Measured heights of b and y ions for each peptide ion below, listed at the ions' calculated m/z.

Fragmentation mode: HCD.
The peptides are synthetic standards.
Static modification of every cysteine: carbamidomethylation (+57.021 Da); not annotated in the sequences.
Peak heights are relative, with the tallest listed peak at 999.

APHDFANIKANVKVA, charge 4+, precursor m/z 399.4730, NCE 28
169.097 111 b2+
189.123 725 y2+
211.095 315 b4++
284.629 121 b5++
306.156 958 b3+
317.218 243 y3+
365.235 853 y7++
377.169 104 b7++
421.183 659 b4+
421.777 356 y8++
476.265 354 y13+++
478.798 605 y9++
508.616 999 y14+++
514.317 369 y10++
530.330 179 y5+
568.251 711 b5+
601.367 651 y6+
639.289 199 b6+
645.364 280 y12++
713.894 97 y13++
729.462 319 y7+

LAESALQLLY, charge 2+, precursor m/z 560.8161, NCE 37
182.081 999 y1+
185.128 230 b2+
295.165 256 y2+
314.171 147 b3+
401.203 143 b4+
472.240 456 b5+
585.324 327 b6+
713.383 301 b7+
826.467 130 b8+

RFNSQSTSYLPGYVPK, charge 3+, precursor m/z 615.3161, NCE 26
147.113 14 y1+
244.166 161 y2+
330.689 215 y6++
343.234 14 y3+
360.675 36 b6++
387.231 52 y7++
418.220 38 b3+
505.252 17 b4+
563.319 50 y5+
606.319 22 y11++
633.310 106 b5+
660.372 999 y6+
720.342 87 b6+
773.456 160 y7+
821.390 87 b7+
908.422 153 b8+
936.519 121 y8+
1023.551 104 y9+
1071.485 289 b9+
1184.569 118 b10+

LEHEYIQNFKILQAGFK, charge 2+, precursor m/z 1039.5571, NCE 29
147.113 62 y1+
294.181 83 y2+
351.203 233 y3+
380.193 385 b3+
422.240 290 y4+
509.235 566 b4+
550.298 241 y5+
663.382 277 y6+
672.299 559 b5+
776.466 229 y7+
785.383 439 b6+
849.964 120 y14++
904.561 221 y8+
913.441 189 b7+
918.494 999 y15++
966.504 90 b16++
1027.484 93 b8+
1051.630 151 y9+
1165.673 268 y10+
1174.553 153 b9+
1293.731 429 y11+
1302.648 107 b10+
1406.815 284 y12+
1415.732 107 b11+
1528.816 92 b12+
1569.879 285 y13+

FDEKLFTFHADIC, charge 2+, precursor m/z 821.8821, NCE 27
179.048 377 y1+
263.103 166 b2+
292.133 217 y2+
392.145 136 b3+
407.159 44 y3+
478.197 78 y4+
520.240 112 b4+
583.287 92 b9++
618.806 88 b10++
626.313 89 y10++
633.324 258 b5+
676.320 999 b11++
690.834 297 y11++
732.862 420 b12++
748.348 72 y12++
762.324 116 y6+
780.393 155 b6+
863.372 196 y7+
881.440 65 b7+
1010.440 340 y8+
1028.509 78 b8+
1123.524 238 y9+
1165.568 82 b9+
1236.605 61 b10+
1251.619 44 y10+
1351.632 95 b11+
1380.662 20 y11+
1464.716 51 b12+

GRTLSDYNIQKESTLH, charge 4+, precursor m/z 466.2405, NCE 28
156.077 999 y1+
214.130 117 b2+
229.124 10 y4++
258.150 108 b5++
269.161 90 y2+
315.178 369 b3+
315.664 41 b6++
319.178 18 y8+++
357.193 52 y9+++
357.693 90 y6++
370.208 62 y3+
397.196 46 b7++
411.547 28 y10+++
421.722 101 y7++
428.262 403 b4+
457.241 184 y4+
478.264 306 y8++
510.759 18 b9++
515.294 171 b5+
535.285 688 y9++
586.283 235 y5+
616.817 307 y10++
630.321 908 b6+
674.331 315 y11++
714.378 180 y6+
717.847 140 y12++
793.384 130 b7+
842.437 107 y7+
907.427 95 b8+
955.521 27 y8+
1069.564 14 y9+

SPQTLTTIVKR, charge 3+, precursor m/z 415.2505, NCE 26
152.111 3 y2++
175.119 197 y1+
185.092 493 b2+
201.645 101 y3++
258.187 163 y4++
303.214 276 y2+
308.711 239 y5++
313.151 64 b3+
359.235 431 y6++
402.282 999 y3+
414.198 112 b4+
415.777 350 y7++
466.300 905 y8++
515.366 371 y4+
527.282 76 b5+
530.330 646 y9++
535.316 19 b10++
578.856 251 y10++
616.414 322 y5+
628.330 28 b6+
717.462 305 y6+
729.378 24 b7+
830.546 94 y7+
842.462 5 b8+
931.594 54 y8+
1059.652 6 y9+

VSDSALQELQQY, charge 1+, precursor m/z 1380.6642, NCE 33
182.081 118 y1+
302.135 92 b3+
310.140 235 y2+
389.167 107 b4+
438.198 224 y3+
460.204 582 b5+
551.282 76 y4+
573.288 618 b6+
680.325 74 y5+
701.346 573 b7+
808.384 111 y6+
830.389 999 b8+
921.468 62 y7+
943.473 451 b9+
1071.532 175 b10+
1199.590 95 b11+

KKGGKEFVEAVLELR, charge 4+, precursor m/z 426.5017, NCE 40
129.102 406 b2++
175.119 630 y1+
186.124 15 b4++
257.197 78 b2+
265.668 42 y4++
288.203 987 y2+
314.219 13 b3+
314.692 17 b6++
371.240 34 b4+
388.227 55 b7++
415.243 93 y7++
417.246 914 y3+
437.761 80 b8++
464.777 22 y8++
499.335 50 b5+
502.282 59 b9++
530.330 999 y4+
537.801 85 b10++
538.311 49 y9++
587.335 17 b11++
628.378 43 b6+
629.398 106 y5+
700.435 54 y6+
775.446 65 b7+
829.478 27 y7+
874.515 58 b8+
1003.557 26 b9+
1074.594 37 b10+
1075.615 24 y9+

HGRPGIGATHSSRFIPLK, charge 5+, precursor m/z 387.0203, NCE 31
147.113 999 y1+
253.135 37 b5++
260.197 336 y2+
328.842 122 b10+++
338.188 318 b7++
351.189 77 b3+
357.250 311 y3+
362.214 106 y9+++
373.706 479 b8++
424.230 505 b9++
430.771 47 y7++
438.897 680 b13+++
474.287 202 y8++
487.920 809 b14+++
525.615 415 b15+++
542.817 97 y9++
657.370 91 y12++
657.842 83 b13++
675.369 140 b7+
731.377 121 b14++
742.423 39 y14++
746.406 134 b8+
847.453 56 b9+
947.567 44 y8+

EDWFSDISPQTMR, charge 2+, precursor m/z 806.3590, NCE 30
175.119 78 y1+
245.077 139 b2+
306.159 184 y2+
407.207 67 y3+
431.156 356 b3+
535.266 22 y4+
578.225 68 b4+
632.318 535 y5+
665.257 30 b5+
684.324 12 y11++
719.350 855 y6+
780.284 31 b6+
832.435 390 y7+
893.368 17 b7+
947.461 371 y8+
980.400 8 b8+
1034.494 999 y9+
1181.562 432 y10+
1367.641 28 y11+